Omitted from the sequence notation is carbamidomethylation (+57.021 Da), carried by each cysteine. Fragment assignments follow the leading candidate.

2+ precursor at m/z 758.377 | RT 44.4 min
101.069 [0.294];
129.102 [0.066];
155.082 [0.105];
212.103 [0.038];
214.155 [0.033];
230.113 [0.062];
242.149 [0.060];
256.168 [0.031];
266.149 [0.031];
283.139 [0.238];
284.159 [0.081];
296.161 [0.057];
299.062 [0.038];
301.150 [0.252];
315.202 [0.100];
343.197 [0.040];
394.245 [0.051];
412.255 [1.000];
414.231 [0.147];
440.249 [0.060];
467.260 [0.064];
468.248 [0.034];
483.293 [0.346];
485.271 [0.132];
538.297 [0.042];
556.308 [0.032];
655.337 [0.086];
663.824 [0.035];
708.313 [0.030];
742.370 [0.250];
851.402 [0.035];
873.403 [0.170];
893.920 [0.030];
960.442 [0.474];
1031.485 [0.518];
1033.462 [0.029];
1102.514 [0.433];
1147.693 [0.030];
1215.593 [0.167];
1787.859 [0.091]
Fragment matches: y3 +PAK = 315.202, y4 +P = 412.255, y5 +A = 483.293, y7 +GD = 655.337, y8 +S = 742.370, y9 +M = 873.403, y10 +S = 960.442, y11 +A = 1031.485, y12 +A = 1102.514, y13 +L = 1215.593, b3 +ATQ = 301.150, b4 +L = 414.231, b5 +A = 485.271, b6 +A = 556.308, b11 = 1033.462, y1-H2O = 129.102, y4-H2O = 394.245, y14-NH3++ = 663.824, b2-H2O = 155.082, b3-H2O = 283.139, b5-H2O = 467.260, b5-NH3 = 468.248, b6-H2O = 538.297, int TQ-H2O = 212.103, int QL-CO = 214.155, int TQ = 230.113, int QL = 242.149, int LAA = 256.168, int APP = 266.149, int TQL = 343.197, Imm-Q = 101.069
ID: ATQLAASMSGDAPPAK
Confidence: 99%
Next best: n/a
Formula: C63H106N18O23S
Intensity explained: 92%
Organism: Drosophila melanogaster
Observed mass: 1514.739 Da
Stretches of unproven order: A1-Q3, G10-D11, P14-K16

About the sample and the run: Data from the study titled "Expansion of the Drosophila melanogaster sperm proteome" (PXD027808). Taxonomy: Drosophila melanogaster. The protein sample was treated with trypsin for digestion. Mass spectrometer used: Q Exactive.